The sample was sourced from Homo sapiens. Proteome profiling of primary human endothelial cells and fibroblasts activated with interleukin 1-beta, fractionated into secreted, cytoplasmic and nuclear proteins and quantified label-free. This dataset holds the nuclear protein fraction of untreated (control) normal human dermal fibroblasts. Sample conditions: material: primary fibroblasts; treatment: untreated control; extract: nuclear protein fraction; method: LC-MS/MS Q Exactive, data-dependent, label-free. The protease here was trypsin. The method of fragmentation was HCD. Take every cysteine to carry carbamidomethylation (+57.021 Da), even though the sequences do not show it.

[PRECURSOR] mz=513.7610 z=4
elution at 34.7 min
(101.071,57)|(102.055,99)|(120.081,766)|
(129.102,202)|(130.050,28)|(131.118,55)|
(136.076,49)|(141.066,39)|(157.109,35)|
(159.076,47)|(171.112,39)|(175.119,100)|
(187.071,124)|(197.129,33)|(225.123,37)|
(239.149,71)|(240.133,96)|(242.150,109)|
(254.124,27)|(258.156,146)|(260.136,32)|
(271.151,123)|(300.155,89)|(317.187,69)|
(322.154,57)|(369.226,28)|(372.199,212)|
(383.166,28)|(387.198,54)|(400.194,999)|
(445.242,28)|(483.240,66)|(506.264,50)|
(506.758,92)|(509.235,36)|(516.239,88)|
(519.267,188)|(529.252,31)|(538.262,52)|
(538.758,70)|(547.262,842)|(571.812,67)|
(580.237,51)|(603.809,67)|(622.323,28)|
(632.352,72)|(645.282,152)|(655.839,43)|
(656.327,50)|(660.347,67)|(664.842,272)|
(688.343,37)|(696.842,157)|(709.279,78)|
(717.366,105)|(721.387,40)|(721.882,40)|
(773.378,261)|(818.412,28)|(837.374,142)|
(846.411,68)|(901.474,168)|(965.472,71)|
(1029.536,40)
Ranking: {"RNEFLGELQKKEEEM[+15.9949]R": "high, 99%"}
Modifications: oxidation on M15
Monoisotopic mass: 2051.0106 Da
Precursor error: +2.1 ppm
Bond coverage: 12 of 15
Neutral mass: 2051.015 Da
Order taken from the database: R1-N2, L8-Q9
Explained peaks:
101.071 → Imm-Q
102.055 → Imm-E
120.081 → Imm-F
157.109 → y1-18
159.076 → int GE-28
171.112 → int LG
175.119 → y1
187.071 → int GE
242.150 → int LQ
254.124 → b2-17
258.156 → y2-64
271.151 → b2
300.155 → int LGE
322.154 → y2
372.199 → a3
383.166 → b3-17
387.198 → y3-64
400.194 → b3
483.240 → y7^2+
516.239 → y4-64
519.267 → a4
529.252 → b4-18
538.262 → y8-18^2+
538.758 → y8-17^2+
547.262 → b4
571.812 → y9-64^2+
580.237 → y4
603.809 → y9^2+
632.352 → a5
645.282 → y5-64
660.347 → b5
664.842 → y11-64^2+
696.842 → y11^2+
709.279 → y5
717.366 → b6
773.378 → y6-64
818.412 → y13-17^2+
837.374 → y6
846.411 → b7
901.474 → y7-64
965.472 → y7
1029.536 → y8-64